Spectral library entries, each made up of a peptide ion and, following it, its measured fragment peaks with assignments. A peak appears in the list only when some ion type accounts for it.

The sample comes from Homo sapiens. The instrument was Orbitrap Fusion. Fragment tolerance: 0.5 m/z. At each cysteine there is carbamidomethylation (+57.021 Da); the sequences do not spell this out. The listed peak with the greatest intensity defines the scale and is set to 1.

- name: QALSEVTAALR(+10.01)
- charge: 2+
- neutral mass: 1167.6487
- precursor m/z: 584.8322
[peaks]
172.03[0.256] a_2
182.09[0.411] b_2-H2O
185.07[0.371] y_1
200.04[0.299] b_2
295.16[0.126] b_3-H2O
296.15[0.225] b_3-NH3
298.13[0.101] y_2
313.12[0.204] b_3
383.16[0.129] b_4-NH3
440.21[0.159] y_4
541.27[0.538] y_5
542.29[0.149] y_5 isotope
575.96[0.771] prec-H2O++
640.37[0.592] y_6
641.31[0.157] y_6 isotope
751.31[0.078] y_7-H2O
769.41[0.395] y_7
770.41[0.118] y_7 isotope
856.43[1.000] y_8
857.42[0.438] y_8 isotope
969.51[0.706] y_9
970.44[0.347] y_9 isotope
1040.52[0.148] y_10
1041.63[0.094] y_10 isotope
P(correct): 0.99

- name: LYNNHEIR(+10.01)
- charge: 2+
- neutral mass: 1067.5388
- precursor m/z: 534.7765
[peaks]
110.12[0.147] immonium H
136.07[0.965] immonium Y
167.11[0.051] y_1-H2O
185.13[0.273] y_1
249.15[0.721] a_2
277.15[0.155] b_2
298.24[0.441] y_2
391.21[0.048] b_3
396.78[0.264] y_6++
427.24[0.214] y_3
428.25[0.054] y_3 isotope
478.21[0.376] y_7++
564.30[0.317] y_4
565.26[0.074] y_4 isotope
642.29[0.048] b_5
661.30[0.080] y_5-NH3
678.37[0.329] y_5
679.38[0.119] y_5 isotope
771.38[0.064] b_6
774.32[0.080] y_6-H2O
775.32[0.220] y_6-NH3
776.38[0.084] y_6-NH3 isotope
792.35[1.000] y_6
793.35[0.435] y_6 isotope
938.38[0.103] y_7-NH3
939.42[0.046] y_7-NH3 isotope
955.38[0.305] y_7
956.35[0.165] y_7 isotope
P(correct): 0.99

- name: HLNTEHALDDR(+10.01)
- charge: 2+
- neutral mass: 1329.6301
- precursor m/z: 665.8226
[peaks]
185.10[0.565] y_1
223.15[1.000] a_2
251.12[0.788] b_2
300.10[0.774] y_2
347.15[0.231] b_3-H2O
365.18[0.091] b_3
448.19[0.096] b_4-H2O
528.30[0.101] y_4
540.89[0.158] y_9++
595.30[0.131] b_5
597.50[0.227] y_10++
599.26[0.192] y_5
656.63[0.109] prec-H2O++
736.30[0.294] y_6
737.27[0.102] y_6 isotope
803.33[0.104] b_7
865.33[0.122] y_7
966.41[0.290] y_8
967.40[0.177] y_8 isotope
1031.41[0.186] b_9
1032.39[0.096] b_9 isotope
1062.47[0.107] y_9-H2O
1063.39[0.192] y_9-NH3
1064.38[0.100] y_9-NH3 isotope
1080.43[0.982] y_9
1081.44[0.588] y_9 isotope
1193.44[0.335] y_10
1194.46[0.218] y_10 isotope
P(correct): 0.99

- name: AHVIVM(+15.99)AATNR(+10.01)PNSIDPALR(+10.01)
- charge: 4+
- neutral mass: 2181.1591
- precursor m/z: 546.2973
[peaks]
185.12[0.204] y_1
209.09[0.275] b_2
308.17[0.288] b_3
334.31[0.148] b_6++
369.36[0.068] y_3
393.30[0.038] a_4
421.24[0.202] b_4
422.24[0.072] b_4 isotope
466.29[1.000] y_4
467.25[0.238] y_4 isotope
492.27[0.052] a_5
512.71[0.046] b_10++
520.30[0.299] b_5
521.36[0.120] b_5 isotope
581.30[0.079] y_5
582.31[0.038] y_5 isotope
667.39[0.104] b_6
687.45[0.292] y_12++
722.92[0.146] y_13++
738.30[0.084] b_7
739.41[0.038] b_7 isotope
758.58[0.144] y_14++
992.51[0.076] y_9
P(correct): 0.99